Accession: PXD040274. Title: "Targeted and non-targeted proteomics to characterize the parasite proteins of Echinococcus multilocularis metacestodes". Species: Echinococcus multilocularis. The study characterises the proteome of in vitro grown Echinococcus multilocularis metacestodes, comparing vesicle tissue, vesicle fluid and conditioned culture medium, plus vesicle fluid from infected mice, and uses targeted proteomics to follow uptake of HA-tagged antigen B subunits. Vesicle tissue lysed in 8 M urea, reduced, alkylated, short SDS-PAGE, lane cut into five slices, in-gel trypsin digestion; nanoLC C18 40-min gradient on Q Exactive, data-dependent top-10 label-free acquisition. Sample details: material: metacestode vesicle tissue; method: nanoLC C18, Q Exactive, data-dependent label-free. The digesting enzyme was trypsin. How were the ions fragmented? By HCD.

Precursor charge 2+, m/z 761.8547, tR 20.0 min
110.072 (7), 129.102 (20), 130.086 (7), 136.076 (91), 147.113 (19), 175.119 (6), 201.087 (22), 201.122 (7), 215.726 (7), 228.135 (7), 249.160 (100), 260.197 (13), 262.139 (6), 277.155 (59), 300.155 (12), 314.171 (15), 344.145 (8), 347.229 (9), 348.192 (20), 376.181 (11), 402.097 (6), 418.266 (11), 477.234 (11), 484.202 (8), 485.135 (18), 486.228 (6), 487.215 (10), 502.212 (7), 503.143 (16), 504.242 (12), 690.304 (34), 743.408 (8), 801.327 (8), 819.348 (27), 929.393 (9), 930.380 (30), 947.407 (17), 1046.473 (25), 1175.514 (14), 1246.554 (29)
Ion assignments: y1 +K (147.113), y2 +D (262.139), y3 +N (376.181), y4 +Q (504.242), y6 +GE (690.304), y7 +E (819.348), y8 +Q (947.407), y9 +V (1046.473), y10 +E (1175.514), y11 +A (1246.554), b2 +YL (277.155), b3 +A (348.192), b4 +E (477.234), y1-H2O (129.102), y1-NH3 (130.086), y4-H2O (486.228), y4-NH3 (487.215), y8-H2O (929.393), y8-NH3 (930.380), a2 (249.160), internal-AE (201.087), internal-VQ (228.135), internal-AEV (300.155), internal-LAE (314.171), Imm-Y (136.076)
Interpretation: YLAEVQEGEQNDK (confidence 99%)
PTMs: none
Calculated mass: 1521.6947 Da
Cleavages seen: 10 of 12
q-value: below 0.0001
Observed mass: 1521.695 Da
Residues whose order the peaks leave open: Y1-L2, G8-E9